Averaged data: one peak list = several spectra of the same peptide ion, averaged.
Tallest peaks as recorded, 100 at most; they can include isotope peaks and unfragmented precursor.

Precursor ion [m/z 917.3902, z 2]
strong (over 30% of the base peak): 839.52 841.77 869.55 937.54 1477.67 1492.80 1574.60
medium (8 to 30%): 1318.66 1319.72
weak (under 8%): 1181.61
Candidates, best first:
1. S[+79.9663]SSSSYAFVHYYDLK 0.45
2. SSS[+79.9663]SSYAFVHYYDLK 0.20
3. SS[+79.9663]SSSYAFVHYYDLK 0.20
The site of the modification is ambiguous.
Fragment assignments (first sequence): 937.54: y7 | 1318.66: y10 | 1319.72: y10 M+1 | 1492.80: y12 | 1574.60: b13

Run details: The sample under study is from Plasmodium falciparum. How were the ions fragmented? By CID. The fragment scans are low resolution (about ±0.5 m/z).